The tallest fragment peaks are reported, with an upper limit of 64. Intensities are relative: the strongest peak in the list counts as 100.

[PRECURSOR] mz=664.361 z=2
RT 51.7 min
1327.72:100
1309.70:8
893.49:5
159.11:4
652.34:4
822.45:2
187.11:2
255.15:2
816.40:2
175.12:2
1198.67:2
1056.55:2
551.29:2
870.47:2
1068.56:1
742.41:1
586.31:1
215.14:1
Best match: EILRTEQWPR
Probability correct: 90%
Chemical formula: C59H94N18O17 | Calculated mass: 1326.7044 Da | Share of listed intensity explained: 82% | Bonds covered: 6 of 9 | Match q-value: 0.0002 | Source protein: Prostate tumor-overexpressed gene 1 protein (PTOV1, Q86YD1) | Organism: Homo sapiens | Precursor neutral mass: 1326.707 Da | Order not fixed by the main ion series: I2-R4, T5-E6
Fragment ions: {"y1": 175.12, "y4": 586.31, "y6": 816.40, "y9": 1198.67, "b6": 742.41, "b7": 870.47, "b8": 1056.55, "y2-NH3": 255.15, "y8-NH3": 1068.56, "a2": 215.14, "p": 1327.72}

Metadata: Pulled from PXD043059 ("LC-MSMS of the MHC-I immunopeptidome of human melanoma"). Sampled organism(s): Homo sapiens. Sample details: extract: MHC class I immunoprecipitated peptides. There was no protease digestion in this experiment. Tandem mass spectra were obtained on orbitrap.